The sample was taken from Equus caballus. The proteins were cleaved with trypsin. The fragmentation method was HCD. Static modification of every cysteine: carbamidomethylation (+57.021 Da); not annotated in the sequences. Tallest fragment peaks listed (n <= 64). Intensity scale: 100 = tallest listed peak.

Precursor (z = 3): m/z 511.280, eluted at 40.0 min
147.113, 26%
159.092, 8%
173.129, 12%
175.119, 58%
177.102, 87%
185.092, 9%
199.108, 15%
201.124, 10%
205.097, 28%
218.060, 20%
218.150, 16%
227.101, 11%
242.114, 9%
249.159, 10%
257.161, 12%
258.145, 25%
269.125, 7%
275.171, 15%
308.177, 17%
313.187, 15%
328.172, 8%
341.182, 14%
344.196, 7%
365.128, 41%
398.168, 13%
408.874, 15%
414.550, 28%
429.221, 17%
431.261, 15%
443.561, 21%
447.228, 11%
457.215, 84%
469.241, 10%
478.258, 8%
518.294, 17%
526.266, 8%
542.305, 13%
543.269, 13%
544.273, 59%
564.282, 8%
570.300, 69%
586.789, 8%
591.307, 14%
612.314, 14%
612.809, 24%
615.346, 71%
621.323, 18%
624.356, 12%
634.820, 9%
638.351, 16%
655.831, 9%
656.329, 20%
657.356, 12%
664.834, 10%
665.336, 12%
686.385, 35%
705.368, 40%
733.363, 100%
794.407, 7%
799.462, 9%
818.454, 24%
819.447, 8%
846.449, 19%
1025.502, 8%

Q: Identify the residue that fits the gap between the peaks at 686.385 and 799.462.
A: Peak-to-peak difference 113.077; matches leucine or isoleucine (L/I), residue mass 113.084.

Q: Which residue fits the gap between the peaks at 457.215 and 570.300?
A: For a gap of 113.085, the match is leucine or isoleucine (L/I), with residue mass 113.084.

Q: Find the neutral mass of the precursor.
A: In daltons, 1530.818, from (m/z − 1.00728) × 3.

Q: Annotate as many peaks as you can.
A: 147.113 (y1), 275.171 (y2), 431.261 (y4), 518.294 (y5), 615.346 (y6), 308.177 (y6^2), 686.385 (y7), 799.462 (y8), 328.172 (b3), 457.215 (b4), 570.300 (b5), 733.363 (b6), 846.449 (b7), 257.161 (y2-18), 258.145 (y2-17), 429.221 (a4), 542.305 (a5), 705.368 (a6), 818.454 (a7), 242.114 (internal-PSG), 341.182 (internal-PSGV), 469.241 (internal-PSGVQ)

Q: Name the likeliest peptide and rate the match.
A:
* RGNEIYIAPSGVQK | very strong, 99%

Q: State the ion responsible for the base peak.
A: m/z 733.363 represents b6, namely the first 6 residues (RGNEIY), charge 1+.

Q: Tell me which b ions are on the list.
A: b3, b4, b5, b6 and b7.